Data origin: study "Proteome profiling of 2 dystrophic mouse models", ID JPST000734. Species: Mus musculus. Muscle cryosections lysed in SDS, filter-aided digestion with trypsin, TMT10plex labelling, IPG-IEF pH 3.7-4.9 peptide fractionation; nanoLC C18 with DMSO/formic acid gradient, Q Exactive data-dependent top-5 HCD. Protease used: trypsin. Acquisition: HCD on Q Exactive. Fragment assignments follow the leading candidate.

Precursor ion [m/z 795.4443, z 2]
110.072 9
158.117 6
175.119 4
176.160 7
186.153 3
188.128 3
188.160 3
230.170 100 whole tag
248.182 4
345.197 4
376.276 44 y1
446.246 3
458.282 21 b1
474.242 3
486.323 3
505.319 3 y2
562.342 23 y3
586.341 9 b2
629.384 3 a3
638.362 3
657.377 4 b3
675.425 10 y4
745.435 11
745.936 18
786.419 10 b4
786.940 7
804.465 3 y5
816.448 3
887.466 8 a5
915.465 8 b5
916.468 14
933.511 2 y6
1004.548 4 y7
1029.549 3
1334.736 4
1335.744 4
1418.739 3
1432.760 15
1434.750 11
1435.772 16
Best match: [TMT6plex]-K[Succinyl]QAEEIGEK[TMT6plex] [0.90]
Formula: C63[13C]8H118N14[15N]2O24; Calculated monoisotopic mass: 1588.8714 Da; Error: +1.7 ppm; Bonds covered: 8 of 8; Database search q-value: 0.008; Protein: Plectin (Plec, Q9QXS1); Location: 2553-2561; Protein's organism: Mus musculus